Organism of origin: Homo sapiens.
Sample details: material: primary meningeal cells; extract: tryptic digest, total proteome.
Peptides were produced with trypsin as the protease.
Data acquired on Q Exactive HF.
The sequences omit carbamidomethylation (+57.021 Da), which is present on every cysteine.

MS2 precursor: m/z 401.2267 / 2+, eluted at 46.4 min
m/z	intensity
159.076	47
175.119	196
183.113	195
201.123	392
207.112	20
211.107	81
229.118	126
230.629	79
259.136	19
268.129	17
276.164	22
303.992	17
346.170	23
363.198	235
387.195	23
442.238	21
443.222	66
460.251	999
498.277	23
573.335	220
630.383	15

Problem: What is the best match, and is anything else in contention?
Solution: EVLPSTR
Confidence: firm, 99%
Alternative assignments: none

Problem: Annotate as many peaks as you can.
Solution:
y1	175.119
a2	201.123
b2-H2O	211.107
b2	229.118
y4++	230.629
y2-NH3	259.136
y2	276.164
y3-NH3	346.170
y3	363.198
y4-H2O	442.238
y4-NH3	443.222
y4	460.251
y5	573.335

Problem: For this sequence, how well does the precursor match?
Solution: Computed m/z 401.2269, giving -0.5 ppm error.

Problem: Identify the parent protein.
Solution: Staphylococcal nuclease domain-containing protein 1 (SND1, Q7KZF4), residues 770 to 776.

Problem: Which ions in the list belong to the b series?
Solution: b2.

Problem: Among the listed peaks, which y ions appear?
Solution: y1, y2, y3, y4 and y5.